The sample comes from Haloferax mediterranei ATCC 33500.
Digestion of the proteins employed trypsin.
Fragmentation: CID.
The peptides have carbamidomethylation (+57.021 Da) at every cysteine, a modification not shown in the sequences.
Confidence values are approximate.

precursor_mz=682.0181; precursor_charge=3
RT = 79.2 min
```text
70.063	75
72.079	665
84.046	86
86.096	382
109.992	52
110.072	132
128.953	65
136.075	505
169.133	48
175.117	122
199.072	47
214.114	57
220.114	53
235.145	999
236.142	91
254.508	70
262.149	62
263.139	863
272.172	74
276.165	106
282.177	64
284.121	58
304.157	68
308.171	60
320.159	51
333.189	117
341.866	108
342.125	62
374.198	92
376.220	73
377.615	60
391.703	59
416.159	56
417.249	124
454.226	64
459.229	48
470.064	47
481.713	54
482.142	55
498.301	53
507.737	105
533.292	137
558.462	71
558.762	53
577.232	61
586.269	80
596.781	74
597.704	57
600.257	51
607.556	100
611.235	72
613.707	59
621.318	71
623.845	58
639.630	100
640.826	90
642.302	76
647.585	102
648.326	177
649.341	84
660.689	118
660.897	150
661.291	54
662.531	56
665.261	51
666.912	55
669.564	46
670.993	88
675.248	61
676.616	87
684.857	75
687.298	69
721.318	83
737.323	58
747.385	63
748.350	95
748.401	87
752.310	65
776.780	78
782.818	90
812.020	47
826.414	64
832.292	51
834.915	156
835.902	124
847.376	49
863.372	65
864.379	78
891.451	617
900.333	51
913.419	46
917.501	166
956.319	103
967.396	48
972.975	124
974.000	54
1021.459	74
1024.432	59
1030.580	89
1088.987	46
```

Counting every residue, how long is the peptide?
19 amino acid residues.

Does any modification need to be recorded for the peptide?
No, nothing to report.

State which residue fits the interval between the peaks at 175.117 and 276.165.
Peak-to-peak difference 101.048; matches threonine (T), residue mass 101.048.

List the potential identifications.
  VYLGDEAHELGLVDSLGTR (0.99)

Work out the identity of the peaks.
175.117 (y(1)), 276.165 (y(2)), 333.189 (y(3)), 648.326 (y(6)), 747.385 (y(7)), 374.198 (y(7)++), 917.501 (y(9)), 1030.580 (y(10)), 834.915 (y(16)++), 891.451 (y(17)++), 972.975 (y(18)++), 263.139 (b(2)), 376.220 (b(3)), 748.350 (b(7)), 507.737 (b(9)++), 826.414 (y(16)-NH3++), 235.145 (a(2)), 72.079 (immonium V), 86.096 (immonium L/I), 110.072 (immonium H), 136.075 (immonium Y)

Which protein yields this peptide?
Signal peptide peptidase SppA (sppA, I3R2W6), residues 255 to 273.

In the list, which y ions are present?
y1, y2, y3, y6, y7, y9, y10, y16, y17 and y18.

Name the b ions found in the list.
b2, b3, b7 and b9.